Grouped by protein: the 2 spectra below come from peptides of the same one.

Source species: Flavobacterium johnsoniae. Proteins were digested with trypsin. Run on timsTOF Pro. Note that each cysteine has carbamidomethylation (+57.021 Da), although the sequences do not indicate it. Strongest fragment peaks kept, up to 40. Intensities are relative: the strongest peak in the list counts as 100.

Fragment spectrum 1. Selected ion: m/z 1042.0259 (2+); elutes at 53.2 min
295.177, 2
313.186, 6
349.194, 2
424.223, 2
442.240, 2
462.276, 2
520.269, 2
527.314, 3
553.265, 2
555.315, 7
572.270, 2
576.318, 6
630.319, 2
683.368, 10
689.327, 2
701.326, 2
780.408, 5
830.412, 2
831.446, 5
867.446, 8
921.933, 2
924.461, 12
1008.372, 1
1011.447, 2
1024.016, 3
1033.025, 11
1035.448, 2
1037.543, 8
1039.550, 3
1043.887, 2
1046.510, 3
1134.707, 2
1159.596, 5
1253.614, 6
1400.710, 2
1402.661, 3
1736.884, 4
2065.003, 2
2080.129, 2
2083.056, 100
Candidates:
1. IQALEQFSELGSGFNIAMK, secure
Peaks accounted for:
295.177, 2 b3-H2O
313.186, 6 b3
349.194, 2 y3
424.223, 2 ?
442.240, 2 ?
462.276, 2 y4
520.269, 2 ?
527.314, 3 ?
553.265, 2 ?
555.315, 7 b5
572.270, 2 ?
576.318, 6 y5
630.319, 2 ?
683.368, 10 b6
689.327, 2 ?
701.326, 2 ?
780.408, 5 y7
830.412, 2 ?
831.446, 5 ?
867.446, 8 y8
921.933, 2 ?
924.461, 12 y9
1008.372, 1 ?
1011.447, 2 ?
1024.016, 3 ?
1033.025, 11 p-H2O++
1035.448, 2 ?
1037.543, 8 y10
1039.550, 3 ?
1043.887, 2 ?
1046.510, 3 b9
1134.707, 2 ?
1159.596, 5 b10
1253.614, 6 y12
1400.710, 2 y13
1402.661, 3 ?
1736.884, 4 ?
2065.003, 2 ?
2080.129, 2 ?
2083.056, 100 p

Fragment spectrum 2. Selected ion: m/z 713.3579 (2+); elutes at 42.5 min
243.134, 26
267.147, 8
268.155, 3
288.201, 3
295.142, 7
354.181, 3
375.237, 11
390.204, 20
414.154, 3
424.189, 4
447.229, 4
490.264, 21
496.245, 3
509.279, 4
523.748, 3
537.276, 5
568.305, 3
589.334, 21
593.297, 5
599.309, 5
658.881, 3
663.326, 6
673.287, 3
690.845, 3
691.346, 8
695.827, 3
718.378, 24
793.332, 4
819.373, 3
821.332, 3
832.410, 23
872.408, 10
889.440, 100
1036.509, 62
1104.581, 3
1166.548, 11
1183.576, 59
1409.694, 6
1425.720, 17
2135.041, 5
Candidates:
1. IEFFGNEVDSIR, secure
Peaks accounted for:
243.134, 26 b2
267.147, 8 ?
268.155, 3 ?
288.201, 3 y2
295.142, 7 ?
354.181, 3 ?
375.237, 11 y3
390.204, 20 b3
414.154, 3 ?
424.189, 4 int EFF
447.229, 4 ?
490.264, 21 y4
496.245, 3 ?
509.279, 4 a4
523.748, 3 ?
537.276, 5 b4
568.305, 3 ?
589.334, 21 y5
593.297, 5 ?
599.309, 5 ?
658.881, 3 ?
663.326, 6 ?
673.287, 3 ?
690.845, 3 ?
691.346, 8 ?
695.827, 3 ?
718.378, 24 y6
793.332, 4 ?
819.373, 3 b7-H2O
821.332, 3 ?
832.410, 23 y7
872.408, 10 y8-NH3
889.440, 100 y8
1036.509, 62 y9
1104.581, 3 ?
1166.548, 11 y10-NH3
1183.576, 59 y10
1409.694, 6 ?
1425.720, 17 ?
2135.041, 5 ?

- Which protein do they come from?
  Transcription-repair-coupling factor (mfd, A0A1J7CSH5).

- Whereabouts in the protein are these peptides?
  IEFFGNEVDSIR (198-209), IQALEQFSELGSGFNIAMK (891-909).

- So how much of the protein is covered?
  31 of its 1121 residues (3%).